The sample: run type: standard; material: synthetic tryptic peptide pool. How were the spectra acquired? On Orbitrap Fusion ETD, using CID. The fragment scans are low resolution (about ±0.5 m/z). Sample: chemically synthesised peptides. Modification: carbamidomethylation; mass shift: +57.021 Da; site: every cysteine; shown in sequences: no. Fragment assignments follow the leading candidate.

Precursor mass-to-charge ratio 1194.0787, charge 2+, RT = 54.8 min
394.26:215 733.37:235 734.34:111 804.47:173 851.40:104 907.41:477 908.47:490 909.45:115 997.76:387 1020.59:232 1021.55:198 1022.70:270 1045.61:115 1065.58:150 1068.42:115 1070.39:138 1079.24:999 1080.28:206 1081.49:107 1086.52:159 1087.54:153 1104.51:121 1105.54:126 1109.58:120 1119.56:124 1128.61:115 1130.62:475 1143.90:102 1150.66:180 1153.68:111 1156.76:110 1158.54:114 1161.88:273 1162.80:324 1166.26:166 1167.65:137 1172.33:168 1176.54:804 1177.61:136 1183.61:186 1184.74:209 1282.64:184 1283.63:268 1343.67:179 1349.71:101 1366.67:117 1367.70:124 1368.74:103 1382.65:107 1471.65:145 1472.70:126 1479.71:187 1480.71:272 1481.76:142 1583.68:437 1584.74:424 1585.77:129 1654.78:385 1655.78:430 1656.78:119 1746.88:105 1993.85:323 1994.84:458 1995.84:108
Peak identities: y3 (394.26); y6 (733.37); y13 (1583.68); y14 (1746.88); y17 2+ (1022.70); b7 (804.47); b14 (1654.78); b17 (1993.85); b17 2+ (997.76); y18 2+ or b18 2+ (1079.24); y6 M+1 (734.34); y13 M+1 (1584.74); b14 M+1 (1655.78); b17 M+1 (1994.84)
Proposed peptide: DDIIALYPQLM[+15.9949]HLDPEIYPD (80%)